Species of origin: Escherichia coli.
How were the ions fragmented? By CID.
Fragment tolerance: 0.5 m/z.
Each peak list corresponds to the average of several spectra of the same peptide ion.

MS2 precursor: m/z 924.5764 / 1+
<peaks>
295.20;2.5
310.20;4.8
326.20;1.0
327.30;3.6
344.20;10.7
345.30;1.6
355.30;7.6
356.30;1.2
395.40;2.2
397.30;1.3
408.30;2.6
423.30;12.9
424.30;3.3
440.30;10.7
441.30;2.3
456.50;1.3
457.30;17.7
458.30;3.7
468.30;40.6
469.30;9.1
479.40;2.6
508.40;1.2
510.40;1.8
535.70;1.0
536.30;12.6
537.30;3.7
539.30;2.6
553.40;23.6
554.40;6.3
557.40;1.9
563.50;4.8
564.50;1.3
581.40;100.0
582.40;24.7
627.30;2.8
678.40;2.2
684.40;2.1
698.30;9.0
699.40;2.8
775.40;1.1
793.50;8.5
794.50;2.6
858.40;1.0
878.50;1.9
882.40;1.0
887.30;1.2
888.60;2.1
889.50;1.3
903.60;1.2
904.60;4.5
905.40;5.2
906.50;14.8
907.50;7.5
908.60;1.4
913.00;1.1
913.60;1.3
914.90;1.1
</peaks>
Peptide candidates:
1. LIAGILPDL: 0.99
Modified residues: none; Molecular formula: C44H77N9O12; Calculated monoisotopic mass: 923.5692 Da; Share of listed intensity explained: 68%; From protein: Bifunctional protein HldE (hldE, P76658); Species: Escherichia coli
Marked peaks: {"581.40": "b(6)", "468.30": "b(5)", "582.40": "b(6) 13C", "553.40": "a(6)", "457.30": "y(4)", "906.50": "precursor-H2O", "440.30": "a(5)", "344.20": "y(3)", "469.30": "b(5) 13C", "698.30": "y(7)", "793.50": "b(8) or y(8)-H2O", "458.30": "y(4) 13C", "699.40": "y(7) 13C"}